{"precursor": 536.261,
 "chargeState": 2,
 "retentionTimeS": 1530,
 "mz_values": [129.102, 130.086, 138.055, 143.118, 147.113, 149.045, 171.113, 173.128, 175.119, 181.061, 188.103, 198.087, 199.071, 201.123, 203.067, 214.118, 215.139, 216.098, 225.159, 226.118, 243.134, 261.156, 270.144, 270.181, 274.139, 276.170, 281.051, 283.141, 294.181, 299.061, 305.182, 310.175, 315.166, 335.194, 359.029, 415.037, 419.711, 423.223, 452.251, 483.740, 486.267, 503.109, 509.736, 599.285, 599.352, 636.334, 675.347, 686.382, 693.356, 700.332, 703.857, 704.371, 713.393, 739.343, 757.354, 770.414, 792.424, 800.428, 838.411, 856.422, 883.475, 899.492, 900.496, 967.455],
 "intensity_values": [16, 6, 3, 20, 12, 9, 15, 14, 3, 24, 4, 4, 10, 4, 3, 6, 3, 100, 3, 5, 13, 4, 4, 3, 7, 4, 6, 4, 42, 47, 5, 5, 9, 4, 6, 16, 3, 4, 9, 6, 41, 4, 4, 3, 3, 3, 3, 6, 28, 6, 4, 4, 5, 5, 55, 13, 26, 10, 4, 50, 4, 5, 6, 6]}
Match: SQVGTMYGTK (99%)
PTMs: none
Formula: C45H74N12O16S
Calculated monoisotopic mass: 1070.5066 Da
Explained intensity: 40%
Cleavages seen: 6 of 9
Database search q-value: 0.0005
Fragment assignments: {"b2": 216.098, "y7": 757.354, "y8": 856.422, "y1-H2O": 129.102, "y1": 147.113, "b2-NH3": 199.071, "b3": 315.166, "y9-NH3": 967.455, "y6": 700.332, "y1-NH3": 130.086, "y9-H2O^2": 483.740, "y3": 305.182, "y7-H2O": 739.343, "b2-H2O": 198.087, "a2": 188.103, "y8-H2O": 838.411, "y8-H2O^2": 419.711, "y5": 599.285}

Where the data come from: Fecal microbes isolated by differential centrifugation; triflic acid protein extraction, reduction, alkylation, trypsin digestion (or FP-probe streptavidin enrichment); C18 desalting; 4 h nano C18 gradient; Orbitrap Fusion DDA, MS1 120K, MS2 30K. Experimental condition: organism: human gut microbiota; material: fecal microbes (stool). Enzymatic digestion was performed using trypsin. Precursors were fragmented using HCD; instrument: Orbitrap Fusion.